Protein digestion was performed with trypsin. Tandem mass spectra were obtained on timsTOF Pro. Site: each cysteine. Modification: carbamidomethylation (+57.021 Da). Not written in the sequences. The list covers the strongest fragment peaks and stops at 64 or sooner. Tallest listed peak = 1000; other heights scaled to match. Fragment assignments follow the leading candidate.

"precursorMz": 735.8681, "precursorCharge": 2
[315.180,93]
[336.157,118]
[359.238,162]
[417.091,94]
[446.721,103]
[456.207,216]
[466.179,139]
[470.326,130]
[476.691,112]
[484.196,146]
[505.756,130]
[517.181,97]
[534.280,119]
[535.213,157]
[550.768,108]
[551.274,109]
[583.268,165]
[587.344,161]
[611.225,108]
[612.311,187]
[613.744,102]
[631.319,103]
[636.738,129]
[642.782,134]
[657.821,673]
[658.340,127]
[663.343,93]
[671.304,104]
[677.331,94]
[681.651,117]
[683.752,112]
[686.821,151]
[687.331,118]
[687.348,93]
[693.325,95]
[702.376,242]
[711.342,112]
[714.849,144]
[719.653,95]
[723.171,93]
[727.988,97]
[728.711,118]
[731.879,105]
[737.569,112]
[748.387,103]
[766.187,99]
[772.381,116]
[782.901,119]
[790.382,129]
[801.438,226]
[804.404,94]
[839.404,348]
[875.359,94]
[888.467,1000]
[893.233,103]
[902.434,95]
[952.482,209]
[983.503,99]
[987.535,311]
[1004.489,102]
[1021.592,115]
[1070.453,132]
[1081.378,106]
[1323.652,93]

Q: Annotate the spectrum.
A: 359.238 is y3 +AIR, 587.344 is y5 +ID, 702.376 is y6 +D, 801.438 is y7 +V, 888.467 is y8 +S, 987.535 is y9 +V, 657.821 is y12²⁺ +PDD, 484.196 is b5, 583.268 is b6 +V, 677.331 is y13-H2O²⁺, 456.207 is a5

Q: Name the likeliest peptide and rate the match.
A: VGPDDVSVDIDAIR, secure, 99%

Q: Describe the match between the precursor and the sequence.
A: Calculated m/z: 735.8754; error: -9.9 ppm.

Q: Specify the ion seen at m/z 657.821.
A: m/z 657.821 is due to y12²⁺, that is, the last 12 residues (PDDVSVDIDAIR), charge 2+.